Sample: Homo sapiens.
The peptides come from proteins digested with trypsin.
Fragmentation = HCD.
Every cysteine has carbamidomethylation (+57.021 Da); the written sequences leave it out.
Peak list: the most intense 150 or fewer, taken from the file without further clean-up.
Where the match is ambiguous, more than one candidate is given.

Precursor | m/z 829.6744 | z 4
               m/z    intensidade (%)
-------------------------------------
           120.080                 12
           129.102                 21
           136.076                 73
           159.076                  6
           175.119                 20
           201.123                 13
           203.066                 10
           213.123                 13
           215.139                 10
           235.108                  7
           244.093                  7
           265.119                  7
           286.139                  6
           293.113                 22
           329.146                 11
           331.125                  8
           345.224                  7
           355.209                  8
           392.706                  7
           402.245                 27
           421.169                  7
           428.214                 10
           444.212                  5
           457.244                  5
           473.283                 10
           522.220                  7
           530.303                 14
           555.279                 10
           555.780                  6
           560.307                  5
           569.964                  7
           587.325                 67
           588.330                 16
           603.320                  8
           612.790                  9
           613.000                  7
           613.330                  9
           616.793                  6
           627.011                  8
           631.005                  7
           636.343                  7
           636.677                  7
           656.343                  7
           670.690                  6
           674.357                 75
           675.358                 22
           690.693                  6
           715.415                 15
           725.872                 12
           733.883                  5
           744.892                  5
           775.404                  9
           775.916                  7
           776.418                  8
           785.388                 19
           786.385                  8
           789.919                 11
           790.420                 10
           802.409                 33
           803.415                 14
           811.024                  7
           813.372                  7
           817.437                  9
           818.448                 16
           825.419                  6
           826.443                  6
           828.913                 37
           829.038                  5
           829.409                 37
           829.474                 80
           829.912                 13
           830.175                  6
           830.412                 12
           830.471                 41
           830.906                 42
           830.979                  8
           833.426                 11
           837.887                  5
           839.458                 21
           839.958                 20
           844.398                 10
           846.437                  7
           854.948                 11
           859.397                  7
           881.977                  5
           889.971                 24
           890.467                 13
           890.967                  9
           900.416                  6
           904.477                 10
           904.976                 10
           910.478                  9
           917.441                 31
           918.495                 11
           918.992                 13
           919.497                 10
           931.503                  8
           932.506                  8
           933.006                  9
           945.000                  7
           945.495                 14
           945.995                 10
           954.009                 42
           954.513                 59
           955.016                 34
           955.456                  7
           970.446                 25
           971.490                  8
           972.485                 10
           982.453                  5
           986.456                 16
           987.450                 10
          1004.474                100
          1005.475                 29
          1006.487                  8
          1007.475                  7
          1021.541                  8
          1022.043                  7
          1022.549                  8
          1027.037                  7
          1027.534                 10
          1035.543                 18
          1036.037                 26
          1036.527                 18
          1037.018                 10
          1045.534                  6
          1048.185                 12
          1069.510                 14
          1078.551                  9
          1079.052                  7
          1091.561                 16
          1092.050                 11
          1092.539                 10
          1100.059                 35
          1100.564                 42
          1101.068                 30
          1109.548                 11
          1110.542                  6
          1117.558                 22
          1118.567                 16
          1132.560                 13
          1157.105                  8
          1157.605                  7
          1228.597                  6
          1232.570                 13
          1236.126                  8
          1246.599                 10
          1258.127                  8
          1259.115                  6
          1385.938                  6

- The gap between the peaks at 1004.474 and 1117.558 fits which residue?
  Observed 113.084, residue mass 113.084, matched to leucine or isoleucine (L/I).

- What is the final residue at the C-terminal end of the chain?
  It is arginine (R).

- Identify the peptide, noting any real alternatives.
  * [+43.0058]-KCLREEIHKDLLVTGAYEISDQSGGAGGLR	0.99

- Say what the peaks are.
  y(1)	175.119
y(3)	345.224
y(4)	402.245
y(5)	473.283
y(6)	530.303
y(7)	587.325
y(8)	674.357
y(9)	802.409
y(10)	917.441
y(11)	1004.474
y(12)	1117.558
y(13)	1246.599
b(6)	859.397
b(7)	972.485
b(8)	1109.548
b(8)^2+	555.279
b(12)^2+	789.919
b(13)^2+	839.458
b(14)^2+	889.971
b(15)^2+	918.495
b(16)^2+	954.009
b(16)^3+	636.343
b(17)^2+	1035.543
b(17)^3+	690.693
b(18)^2+	1100.059
y(8)-H2O	656.343
y(9)-NH3	785.388
y(9)-H2O^2+	392.706
y(10)-NH3	900.416
y(11)-H2O	986.456
y(13)-H2O	1228.597
b(7)-NH3	955.456
b(16)-H2O^2+	945.000
b(16)-NH3^2+	945.495
b(17)-NH3^2+	1027.037
b(18)-NH3^2+	1091.561
precursor-NH3^4+	825.419
internal TG	159.076
internal VT	201.123
internal SD	203.066
internal AY	235.108
internal DQ	244.093
internal YE-CO	265.119
internal YE	293.113
internal SDQ	331.125
internal GAYE	421.169
Y immonium	136.076
b(8)^2+ iso1	555.780
y(7) iso1	588.330
b(16)^3+ iso1	636.677
y(8) iso1	675.358
y(9)-NH3 iso1	786.385
b(12)^2+ iso1	790.420
y(9) iso1	803.415
b(13)^2+ iso1	839.958
b(14)^2+ iso1	890.467
b(14)^2+ iso2	890.967
b(15)^2+ iso1	918.992
b(15)^2+ iso2	919.497
b(16)-NH3^2+ iso1	945.995
b(16)^2+ iso1	954.513
b(16)^2+ iso2	955.016
y(11) iso1	1005.475
y(11) iso2	1006.487
b(17)-NH3^2+ iso1	1027.534
b(17)^2+ iso1	1036.037
b(18)^2+ iso1	1100.564
b(18)^2+ iso2	1101.068
b(8) iso1	1110.542
y(12) iso1	1118.567